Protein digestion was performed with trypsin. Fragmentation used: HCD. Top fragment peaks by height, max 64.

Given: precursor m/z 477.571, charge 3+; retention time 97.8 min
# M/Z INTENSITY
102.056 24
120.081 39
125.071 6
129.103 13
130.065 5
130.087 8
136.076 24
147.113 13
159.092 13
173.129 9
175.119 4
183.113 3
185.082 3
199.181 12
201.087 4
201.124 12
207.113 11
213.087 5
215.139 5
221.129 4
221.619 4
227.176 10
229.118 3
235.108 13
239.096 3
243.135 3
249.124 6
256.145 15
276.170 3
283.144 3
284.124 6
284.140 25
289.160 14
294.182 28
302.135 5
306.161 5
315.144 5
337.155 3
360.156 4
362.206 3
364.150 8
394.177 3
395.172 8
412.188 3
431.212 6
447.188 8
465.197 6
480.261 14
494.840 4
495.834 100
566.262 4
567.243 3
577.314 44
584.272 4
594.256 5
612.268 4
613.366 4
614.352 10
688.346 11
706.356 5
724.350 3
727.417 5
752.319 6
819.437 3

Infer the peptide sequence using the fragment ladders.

The precursor's neutral mass is 1429.691 Da, given m/z 477.571 and charge 3+.

Starting from water plus a proton (19.018), the y series reads from the C-terminus:
y1 147.113: +128.095 = K
y2 294.182: +147.069 = F
y3 480.261: +186.079 = W
y4 577.314: +97.053 = P
y5 706.356: +129.042 = E
y6 819.437: +113.081 = L/I
From the last y ion up to MH+: 611.26 = a gap, left open

b series, read from the N-terminus, starting from a proton (1.007):
b2 235.108: +234.101 = possibly A + Y, or F + S, or H + P (order not shown)
b3 364.150: +129.042 = E
b4 465.197: +101.047 = T
b5 612.268: +147.071 = F

These steps get as far as <234.101>ETFLEPWFK, leaving the gaps open. Each L may be isoleucine.

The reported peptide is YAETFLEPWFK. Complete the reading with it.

YA weighs 234.100, for the gap of 234.101.
Calculated mass 1429.692 Da; observed 1429.691 Da.

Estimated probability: 99%
Peak annotations:
- immonium E, 102.056
- immonium F, 120.081
- y1-H2O+, 129.103
- y1-NH3+, 130.087
- immonium Y, 136.076
- y1+, 147.113
- immonium W, 159.092
- internal AE, 201.087
- a2+, 207.113
- internal LE-CO, 215.139
- internal TF-CO, 221.129
- b2+, 235.108
- internal LE, 243.135
- internal TF, 249.124
- internal PW-CO, 256.145
- y2-H2O+, 276.170
- internal AET-H2O, 284.124
- internal PW, 284.140
- y4++, 289.160
- y2+, 294.182
- internal AET, 302.135
- internal TFL, 362.206
- b3+, 364.150
- b4-H2O+, 447.188
- b4+, 465.197
- y3+, 480.261
- y4+, 577.314
- a5+, 584.272
- b5-H2O+, 594.256
- b5+, 612.268
- y5-H2O+, 688.346
- y5+, 706.356
- y6+, 819.437